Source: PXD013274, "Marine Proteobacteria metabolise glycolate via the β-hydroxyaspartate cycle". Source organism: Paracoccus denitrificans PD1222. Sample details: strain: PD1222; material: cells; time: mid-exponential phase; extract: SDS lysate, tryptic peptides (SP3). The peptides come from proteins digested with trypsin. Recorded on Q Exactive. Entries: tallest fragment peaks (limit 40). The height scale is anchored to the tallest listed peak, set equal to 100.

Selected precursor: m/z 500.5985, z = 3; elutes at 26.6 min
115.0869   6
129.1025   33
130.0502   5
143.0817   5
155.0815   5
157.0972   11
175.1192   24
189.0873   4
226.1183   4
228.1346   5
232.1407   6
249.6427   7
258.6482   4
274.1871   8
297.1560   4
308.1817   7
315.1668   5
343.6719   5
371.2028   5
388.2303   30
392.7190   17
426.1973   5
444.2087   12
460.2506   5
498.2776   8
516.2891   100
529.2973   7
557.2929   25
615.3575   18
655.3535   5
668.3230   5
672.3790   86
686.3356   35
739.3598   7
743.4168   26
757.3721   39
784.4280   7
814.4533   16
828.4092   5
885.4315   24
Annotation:
| m/z | ion |
|---|---|
| 175.12 | y1 |
| 274.19 | y2 |
| 388.23 | y3 |
| 516.29 | y4 |
| 258.65 | y4²⁺ |
| 615.36 | y5 |
| 308.18 | y5²⁺ |
| 672.38 | y6 |
| 743.42 | y7 |
| 814.45 | y8 |
| 315.17 | b3 |
| 444.21 | b4 |
| 557.29 | b5 |
| 686.34 | b6 |
| 343.67 | b6²⁺ |
| 757.37 | b7 |
| 828.41 | b8 |
| 885.43 | b9 |
| 371.20 | y3-NH3 |
| 498.28 | y4-H2O |
| 655.35 | y6-NH3 |
| 297.16 | b3-H2O |
| 426.20 | b4-H2O |
| 668.32 | b6-H2O |
| 739.36 | b7-H2O |
| 529.30 | a5 |
| 115.09 | AA-CO internal |
| 129.10 | GV-CO internal |
| 143.08 | AA internal |
| 157.10 | GV internal |
| 228.13 | VQ internal |
Assignment: KADEIEAAGVQNVR (very strong, 99%)
Precursor mass error: -0.2 ppm
Protein: DNA-directed RNA polymerase subunit beta' (rpoC, A1B017)
Position in protein: 865-878
Neutral mass: 1498.774 Da